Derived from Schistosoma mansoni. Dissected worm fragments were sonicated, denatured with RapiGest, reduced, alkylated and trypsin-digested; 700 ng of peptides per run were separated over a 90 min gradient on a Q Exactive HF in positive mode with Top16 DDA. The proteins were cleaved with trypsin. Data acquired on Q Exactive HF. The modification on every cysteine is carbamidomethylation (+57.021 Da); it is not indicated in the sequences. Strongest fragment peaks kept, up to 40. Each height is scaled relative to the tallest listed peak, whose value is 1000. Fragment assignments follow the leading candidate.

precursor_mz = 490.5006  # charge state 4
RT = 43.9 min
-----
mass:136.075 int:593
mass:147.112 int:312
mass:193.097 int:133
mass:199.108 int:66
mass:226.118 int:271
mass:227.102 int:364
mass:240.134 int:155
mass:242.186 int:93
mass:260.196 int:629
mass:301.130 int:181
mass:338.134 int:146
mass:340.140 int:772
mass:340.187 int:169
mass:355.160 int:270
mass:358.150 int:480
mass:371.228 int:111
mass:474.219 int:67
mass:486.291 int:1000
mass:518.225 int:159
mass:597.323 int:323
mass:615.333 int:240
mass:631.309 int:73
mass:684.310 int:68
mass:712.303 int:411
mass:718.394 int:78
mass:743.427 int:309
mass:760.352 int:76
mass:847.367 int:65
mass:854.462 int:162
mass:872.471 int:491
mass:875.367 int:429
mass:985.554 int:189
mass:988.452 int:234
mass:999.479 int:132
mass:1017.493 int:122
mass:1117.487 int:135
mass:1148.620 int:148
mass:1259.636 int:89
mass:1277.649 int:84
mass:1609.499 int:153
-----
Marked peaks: y1 +K (147.112), y2 +L (260.196), y4 +PE (486.291), y5 +E (615.333), y6 +K (743.427), y7 +E (872.471), y8 +I (985.554), y9 +Y (1148.620), y10 +E (1277.649), y2-H2O (242.186), y3-H2O (371.228), y5-H2O (597.323), y7-H2O (854.462), EP-CO internal (199.108), PQ internal (226.118), EP internal (227.102), YH internal (301.130), PEL internal (340.187), PQE internal (355.160), GYH internal (358.150), PQEY internal (518.225), PQEYI internal (631.309), PQEYIE internal (760.352), imm(Y) (136.075)
Peptide: VGYHPQEYIEKEPELK, 0.99
PTMs: none
Chemical formula: C90H135N21O28
Calculated monoisotopic mass: 1957.9785 Da
Bond coverage: 9 of 15
From protein: Alpha-1,4 glucan phosphorylase (A0A3Q0KNL7)
Organism: Schistosoma mansoni
Measured neutral mass: 1957.973 Da